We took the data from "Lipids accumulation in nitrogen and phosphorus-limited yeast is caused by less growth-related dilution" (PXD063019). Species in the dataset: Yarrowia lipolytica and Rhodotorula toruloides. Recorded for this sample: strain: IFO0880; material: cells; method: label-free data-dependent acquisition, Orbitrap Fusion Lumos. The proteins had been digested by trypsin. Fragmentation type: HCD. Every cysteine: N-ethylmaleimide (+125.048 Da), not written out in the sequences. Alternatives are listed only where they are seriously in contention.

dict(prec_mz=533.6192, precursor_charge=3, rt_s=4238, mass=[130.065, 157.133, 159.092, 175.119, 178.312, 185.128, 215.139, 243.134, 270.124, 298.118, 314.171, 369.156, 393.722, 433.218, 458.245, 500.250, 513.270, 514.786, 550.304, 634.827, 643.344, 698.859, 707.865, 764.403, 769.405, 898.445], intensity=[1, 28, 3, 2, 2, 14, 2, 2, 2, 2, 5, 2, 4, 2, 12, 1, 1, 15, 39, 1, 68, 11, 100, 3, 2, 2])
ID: AIEWAIEATRPWR
Posterior probability: 50%
Alternatives: ALEWAIEATRPWR [50%]
The sequence fits with Ile and with Leu.
Ions assigned (first sequence): 707.865 y11^2, 643.344 y10^2, 550.304 y9^2, 157.133 a2, 514.786 y8^2, 185.128 b2, 698.859 y11-18^2, 314.171 b3, 393.722 y6^2, 764.403 y12^2, 159.092 W immonium, 243.134 internal IE, 175.119 y1, 769.405 y6-17, 215.139 internal IE-28, 898.445 y7-17, 500.250 b4, 634.827 y10-17^2